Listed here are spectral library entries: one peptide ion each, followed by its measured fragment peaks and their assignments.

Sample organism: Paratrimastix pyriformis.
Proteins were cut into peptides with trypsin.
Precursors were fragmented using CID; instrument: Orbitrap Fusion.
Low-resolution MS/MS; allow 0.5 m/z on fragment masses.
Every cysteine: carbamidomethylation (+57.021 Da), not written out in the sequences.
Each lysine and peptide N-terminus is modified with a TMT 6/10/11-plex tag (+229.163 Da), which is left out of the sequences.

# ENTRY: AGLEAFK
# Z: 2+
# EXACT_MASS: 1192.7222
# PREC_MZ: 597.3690
186.21 : 294
188.29 : 612
229.27 : 318
230.28 : 7294
248.34 : 273
273.27 : 1970 [a1]
287.42 : 410
301.25 : 3576 [b1]
330.36 : 458 [a2]
358.23 : 3762 [b2]
359.20 : 392
372.37 : 432
375.40 : 287
376.28 : 8993 [y1]
377.28 : 666 [y1 iso1]
400.33 : 875
438.24 : 314
443.31 : 4187 [a3]
470.18 : 437
471.28 : 8442 [b3]
472.23 : 392 [b3 iso1]
489.44 : 355
518.96 : 939
519.72 : 447
520.43 : 490
523.34 : 6083 [y2]
524.30 : 391 [y2 iso1]
553.67 : 305
559.28 : 377
561.64 : 352
565.34 : 264
571.14 : 292
572.47 : 3960
574.09 : 459
575.24 : 484
576.38 : 617 [y3-H2O]
581.18 : 325
587.08 : 320
588.34 : 4094 [p-H2O(2+)]
594.31 : 454 [y3]
600.30 : 834 [b4]
643.41 : 548 [a5]
671.35 : 5434 [b5]
672.29 : 420 [b5 iso1]
705.35 : 1278 [y4-H2O]
723.36 : 7968 [y4]
724.53 : 765 [y4 iso1]
738.02 : 283
790.43 : 1056 [a6]
794.41 : 1032
818.51 : 3938 [b6]
819.77 : 293
836.59 : 4165 [y5]
893.66 : 8476 [y6]
964.57 : 5746
965.80 : 391
1018.53 : 740
1019.62 : 668
1021.73 : 882
1035.72 : 5185
1036.66 : 7743
1037.68 : 9062
1038.64 : 9999
1039.75 : 8158
How sure: 0.85

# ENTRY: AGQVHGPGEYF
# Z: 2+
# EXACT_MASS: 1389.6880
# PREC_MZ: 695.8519
230.37 : 356
278.28 : 255
284.22 : 687
323.34 : 273
329.14 : 263 [y2]
341.12 : 1215 [b2-NH3]
361.76 : 496
376.29 : 479
390.22 : 588
438.78 : 315
447.17 : 755
458.20 : 752
467.30 : 765
475.24 : 425
476.25 : 737
478.25 : 314
486.26 : 2074 [b3]
504.24 : 901
505.37 : 271
517.69 : 991 [y9(2+)]
531.77 : 9999 [b9(2+)]
532.80 : 353
557.32 : 867 [a4]
583.31 : 641
585.32 : 3838 [b4]
590.37 : 364
591.54 : 360
599.28 : 2744
600.34 : 253
604.77 : 279
612.24 : 2541 [y5]
613.29 : 9604 [b10(2+)]
613.99 : 423
614.60 : 283
622.41 : 641
641.09 : 346
651.23 : 365 [y6-H2O]
660.33 : 329
661.09 : 456
663.74 : 645
668.59 : 380
669.22 : 4448 [y6]
670.53 : 366
672.73 : 746
673.82 : 334
675.95 : 437
677.88 : 569
678.99 : 482
683.63 : 370
685.68 : 375
686.93 : 3269 [p-H2O(2+)]
722.39 : 9247 [b5]
723.49 : 314 [b5 iso1]
778.19 : 293
779.40 : 4360 [b6]
806.32 : 1848 [y7]
807.37 : 257 [y7 iso1]
905.48 : 285
915.47 : 494 [b8-H2O]
916.59 : 389
1090.63 : 339
1234.77 : 293
1235.76 : 436
1236.76 : 329
How sure: 0.99

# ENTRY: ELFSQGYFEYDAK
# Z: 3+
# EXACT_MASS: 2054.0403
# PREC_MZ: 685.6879
277.20 : 1180
376.32 : 7133 [y1]
377.30 : 1468 [y1 iso1]
404.85 : 1210
446.43 : 1363 [b6(2+)]
447.30 : 6127 [y2]
448.31 : 1167 [y2 iso1]
461.43 : 2866
472.28 : 961 [b2]
501.12 : 1304 [y6(2+)]
513.91 : 937
517.26 : 1135
527.60 : 1394
528.36 : 1930
534.73 : 2710
535.38 : 1050
539.31 : 848
550.53 : 4770
555.16 : 936
562.31 : 6586 [y3]
563.31 : 2157 [y3 iso1]
591.70 : 2309
601.55 : 5458 [b8(2+)]
619.29 : 2905 [b3]
620.29 : 1348 [b3 iso1]
630.34 : 904
642.47 : 920
643.10 : 916
649.45 : 923
664.81 : 1012
666.12 : 9999 [b9(2+)]
668.23 : 1565
674.20 : 2180
678.03 : 942
700.29 : 924
707.43 : 1157 [y4-H2O]
713.40 : 1648
725.40 : 5634 [y4]
726.44 : 2115 [y4 iso1]
747.65 : 7480 [b10(2+)]
759.39 : 1214
770.16 : 1452
775.00 : 1166
805.19 : 4226 [b11(2+)]
827.74 : 1109
834.48 : 1346 [b5]
840.71 : 8686 [b12(2+)]
854.45 : 1994 [y5]
855.44 : 1175 [y5 iso1]
863.25 : 1244
874.46 : 1817
875.44 : 1660
891.49 : 1290 [b6]
892.46 : 997
912.74 : 1942
939.42 : 1359
940.52 : 878
987.50 : 1053
1054.57 : 4043 [b7]
1055.67 : 3027 [b7 iso1]
1201.79 : 1222
1202.83 : 1049
1330.78 : 867 [b9]
1331.77 : 1113
How sure: 0.99

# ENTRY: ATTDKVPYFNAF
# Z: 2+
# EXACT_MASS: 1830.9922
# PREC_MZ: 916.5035
301.30 : 385 [b1]
402.24 : 273 [b2]
457.32 : 297
488.31 : 587
488.99 : 241
503.34 : 244 [b3]
522.25 : 381
524.05 : 900
538.07 : 2761 [b6(2+)]
565.37 : 223
576.19 : 284
586.48 : 374
593.31 : 720
594.41 : 457
617.66 : 263
618.38 : 3930 [b4]
619.39 : 1527 [b4 iso1]
653.71 : 375
654.39 : 1136
667.60 : 823
668.30 : 2727
727.14 : 220
727.92 : 973
741.72 : 3838 [b9(2+)]
758.34 : 1642 [y6]
759.33 : 1651
776.97 : 218
784.74 : 657
790.10 : 243
798.85 : 9110 [b10(2+)]
800.06 : 371
812.15 : 457
819.59 : 222
820.37 : 1136
834.53 : 9999
843.25 : 896
857.43 : 330 [y7]
858.60 : 290
885.53 : 337
894.69 : 1634
899.26 : 474
908.27 : 4099
975.66 : 1100 [b5]
976.60 : 933
1046.70 : 697 [a6]
1047.78 : 574
1074.71 : 3654 [b6]
1075.80 : 4458
1198.80 : 220
1214.82 : 1727 [y8]
1215.81 : 2602
1216.69 : 281
1217.56 : 228
1330.85 : 395
1335.99 : 343
1431.97 : 223
1483.05 : 254
1532.01 : 263
1532.90 : 491
1603.98 : 251
1674.99 : 555
1676.05 : 512
1677.97 : 433
1679.04 : 871
How sure: 0.99